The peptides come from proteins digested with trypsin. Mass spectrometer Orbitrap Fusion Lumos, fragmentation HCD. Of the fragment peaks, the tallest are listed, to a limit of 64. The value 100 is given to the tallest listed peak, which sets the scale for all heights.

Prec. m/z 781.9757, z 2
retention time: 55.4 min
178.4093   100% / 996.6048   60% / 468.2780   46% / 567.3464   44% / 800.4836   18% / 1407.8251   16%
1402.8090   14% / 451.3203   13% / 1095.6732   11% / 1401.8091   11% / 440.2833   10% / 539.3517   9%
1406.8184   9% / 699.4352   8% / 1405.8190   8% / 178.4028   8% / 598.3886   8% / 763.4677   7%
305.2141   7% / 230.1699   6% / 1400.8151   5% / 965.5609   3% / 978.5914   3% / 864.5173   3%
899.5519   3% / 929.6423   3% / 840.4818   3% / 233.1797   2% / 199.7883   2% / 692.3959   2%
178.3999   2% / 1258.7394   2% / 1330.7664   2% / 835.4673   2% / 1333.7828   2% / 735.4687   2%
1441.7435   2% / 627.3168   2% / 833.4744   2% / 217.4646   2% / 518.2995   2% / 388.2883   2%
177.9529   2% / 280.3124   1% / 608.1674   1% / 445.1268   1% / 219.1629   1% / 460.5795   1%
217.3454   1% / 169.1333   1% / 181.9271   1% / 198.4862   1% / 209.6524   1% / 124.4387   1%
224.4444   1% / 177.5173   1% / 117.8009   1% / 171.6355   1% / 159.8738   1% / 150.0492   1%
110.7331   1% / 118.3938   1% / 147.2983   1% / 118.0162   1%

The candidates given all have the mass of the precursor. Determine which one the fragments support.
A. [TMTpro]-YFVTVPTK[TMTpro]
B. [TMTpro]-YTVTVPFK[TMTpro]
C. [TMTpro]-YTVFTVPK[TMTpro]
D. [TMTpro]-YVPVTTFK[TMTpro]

The peptide is [TMTpro]-YVPVTTFK[TMTpro] (D).

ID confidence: almost certain, 99%
Identified fragments: 305.21 cleaved tag | 440.28 a1 | 451.32 y1 | 468.28 b1 | 539.35 a2 | 567.35 b2 | 598.39 y2 | 699.44 y3 | 735.47 a4 | 763.47 b4 | 800.48 y4 | 864.52 b5 | 899.55 y5 | 965.56 b6 | 978.59 y6-H2O | 996.60 y6 | 1095.67 y7